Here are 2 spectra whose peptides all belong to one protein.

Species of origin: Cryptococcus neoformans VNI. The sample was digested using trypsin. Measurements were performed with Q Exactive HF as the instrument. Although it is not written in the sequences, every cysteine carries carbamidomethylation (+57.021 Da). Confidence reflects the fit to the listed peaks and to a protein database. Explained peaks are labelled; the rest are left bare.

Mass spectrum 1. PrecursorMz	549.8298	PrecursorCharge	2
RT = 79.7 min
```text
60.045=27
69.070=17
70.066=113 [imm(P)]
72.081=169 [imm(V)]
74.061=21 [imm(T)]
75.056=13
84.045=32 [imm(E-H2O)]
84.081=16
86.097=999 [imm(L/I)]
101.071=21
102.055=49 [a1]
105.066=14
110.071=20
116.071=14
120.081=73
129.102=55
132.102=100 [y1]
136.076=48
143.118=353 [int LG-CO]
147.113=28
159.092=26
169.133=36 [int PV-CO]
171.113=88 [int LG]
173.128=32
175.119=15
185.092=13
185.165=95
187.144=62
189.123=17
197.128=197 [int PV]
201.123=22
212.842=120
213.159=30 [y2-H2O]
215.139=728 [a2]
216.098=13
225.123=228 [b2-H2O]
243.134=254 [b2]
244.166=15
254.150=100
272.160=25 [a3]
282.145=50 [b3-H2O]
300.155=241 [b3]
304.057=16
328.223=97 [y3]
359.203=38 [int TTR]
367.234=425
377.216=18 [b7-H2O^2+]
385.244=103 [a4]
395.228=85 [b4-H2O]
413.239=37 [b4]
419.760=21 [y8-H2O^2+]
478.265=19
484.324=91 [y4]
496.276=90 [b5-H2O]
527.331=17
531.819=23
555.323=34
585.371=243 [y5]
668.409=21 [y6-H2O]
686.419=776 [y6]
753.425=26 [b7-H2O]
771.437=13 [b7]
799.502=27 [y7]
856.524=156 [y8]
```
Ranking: {"ELGITTRPVL": "99%"}

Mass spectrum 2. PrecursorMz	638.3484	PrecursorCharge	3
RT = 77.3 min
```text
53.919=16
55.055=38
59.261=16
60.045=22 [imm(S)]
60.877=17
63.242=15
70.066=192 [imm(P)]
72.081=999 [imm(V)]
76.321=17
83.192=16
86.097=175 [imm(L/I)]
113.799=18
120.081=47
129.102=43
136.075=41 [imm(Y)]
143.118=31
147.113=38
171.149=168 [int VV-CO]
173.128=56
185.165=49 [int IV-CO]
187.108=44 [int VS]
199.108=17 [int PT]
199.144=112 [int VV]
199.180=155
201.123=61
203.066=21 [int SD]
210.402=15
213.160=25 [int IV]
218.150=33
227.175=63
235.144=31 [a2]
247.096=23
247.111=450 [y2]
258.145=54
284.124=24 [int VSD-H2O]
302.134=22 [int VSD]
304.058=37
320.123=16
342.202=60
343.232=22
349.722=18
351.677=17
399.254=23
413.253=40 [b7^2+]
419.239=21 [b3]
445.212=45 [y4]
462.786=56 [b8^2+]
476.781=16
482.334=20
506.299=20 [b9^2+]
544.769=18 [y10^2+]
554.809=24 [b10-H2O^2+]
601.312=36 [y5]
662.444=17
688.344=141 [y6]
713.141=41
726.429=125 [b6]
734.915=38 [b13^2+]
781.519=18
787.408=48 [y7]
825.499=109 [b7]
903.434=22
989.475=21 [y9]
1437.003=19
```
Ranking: {"YVRPPIVVSDVSRPTPM": "99%"}

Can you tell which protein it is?
5-methyltetrahydropteroyltriglutamate--homocysteine S-methyltransferase (CNAG_01890, J9VXF1).

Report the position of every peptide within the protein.
ELGITTRPVL (152-161), YVRPPIVVSDVSRPTPM (524-540).

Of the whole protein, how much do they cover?
In residues: 27 of 763, or 4%.